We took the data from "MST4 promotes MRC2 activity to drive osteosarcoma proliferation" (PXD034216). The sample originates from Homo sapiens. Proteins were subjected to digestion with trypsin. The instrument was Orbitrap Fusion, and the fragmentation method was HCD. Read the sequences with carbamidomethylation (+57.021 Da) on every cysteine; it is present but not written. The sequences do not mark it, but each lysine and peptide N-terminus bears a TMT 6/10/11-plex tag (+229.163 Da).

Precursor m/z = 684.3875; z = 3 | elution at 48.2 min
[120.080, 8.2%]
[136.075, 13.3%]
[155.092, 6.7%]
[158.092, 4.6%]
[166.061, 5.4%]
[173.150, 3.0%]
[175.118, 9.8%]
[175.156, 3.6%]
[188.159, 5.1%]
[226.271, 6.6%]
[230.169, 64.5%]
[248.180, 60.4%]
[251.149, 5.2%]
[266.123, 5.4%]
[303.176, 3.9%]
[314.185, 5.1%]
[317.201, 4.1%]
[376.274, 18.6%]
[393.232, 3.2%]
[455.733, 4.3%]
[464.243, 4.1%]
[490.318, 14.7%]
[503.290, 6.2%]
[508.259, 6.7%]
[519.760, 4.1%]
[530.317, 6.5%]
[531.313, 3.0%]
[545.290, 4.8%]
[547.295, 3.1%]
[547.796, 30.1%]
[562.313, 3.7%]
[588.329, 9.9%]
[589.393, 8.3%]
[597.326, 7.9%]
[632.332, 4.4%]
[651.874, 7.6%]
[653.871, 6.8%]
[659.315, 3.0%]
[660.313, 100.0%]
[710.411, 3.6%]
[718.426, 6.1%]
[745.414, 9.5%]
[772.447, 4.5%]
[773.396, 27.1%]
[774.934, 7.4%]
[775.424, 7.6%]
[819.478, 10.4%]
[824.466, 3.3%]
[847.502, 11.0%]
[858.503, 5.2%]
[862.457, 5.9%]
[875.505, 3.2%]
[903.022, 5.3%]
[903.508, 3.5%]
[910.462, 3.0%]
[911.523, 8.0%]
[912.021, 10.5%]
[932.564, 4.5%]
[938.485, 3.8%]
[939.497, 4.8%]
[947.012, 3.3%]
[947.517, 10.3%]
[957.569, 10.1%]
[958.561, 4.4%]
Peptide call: YDKNDVILEVTAGR (confidence 99%)
Monoisotopic mass: 2050.1464 Da
Error: -2.8 ppm
Bonds covered: 10 of 13
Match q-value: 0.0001
Neutral mass: 2050.141 Da
Stretches of unproven order: K3-D5, A12-G13
Interpreted peaks:
[120.080, 8.2%] ?
[136.075, 13.3%] imm. Y
[155.092, 6.7%] ?
[158.092, 4.6%] y1-NH3+
[166.061, 5.4%] ?
[173.150, 3.0%] ?
[175.118, 9.8%] y1+
[175.156, 3.6%] ?
[188.159, 5.1%] ?
[226.271, 6.6%] ?
[230.169, 64.5%] intact tag
[248.180, 60.4%] ?
[251.149, 5.2%] ?
[266.123, 5.4%] ?
[303.176, 3.9%] y3+
[314.185, 5.1%] ?
[317.201, 4.1%] ?
[376.274, 18.6%] ?
[393.232, 3.2%] b1+
[455.733, 4.3%] ?
[464.243, 4.1%] ?
[490.318, 14.7%] ?
[503.290, 6.2%] y5+
[508.259, 6.7%] b2+
[519.760, 4.1%] ?
[530.317, 6.5%] ?
[531.313, 3.0%] ?
[545.290, 4.8%] ?
[547.295, 3.1%] ?
[547.796, 30.1%] b5++
[562.313, 3.7%] ?
[588.329, 9.9%] b6-H2O++
[589.393, 8.3%] ?
[597.326, 7.9%] b6++
[632.332, 4.4%] y6+
[651.874, 7.6%] ?
[653.871, 6.8%] b7++
[659.315, 3.0%] ?
[660.313, 100.0%] ?
[710.411, 3.6%] b8++
[718.426, 6.1%] ?
[745.414, 9.5%] y7+
[772.447, 4.5%] y12++
[773.396, 27.1%] ?
[774.934, 7.4%] b9++
[775.424, 7.6%] ?
[819.478, 10.4%] ?
[824.466, 3.3%] b10++
[847.502, 11.0%] b3-H2O+
[858.503, 5.2%] y8+
[862.457, 5.9%] ?
[875.505, 3.2%] ?
[903.022, 5.3%] ?
[903.508, 3.5%] ?
[910.462, 3.0%] ?
[911.523, 8.0%] ?
[912.021, 10.5%] ?
[932.564, 4.5%] ?
[938.485, 3.8%] ?
[939.497, 4.8%] ?
[947.012, 3.3%] ?
[947.517, 10.3%] ?
[957.569, 10.1%] y9+
[958.561, 4.4%] ?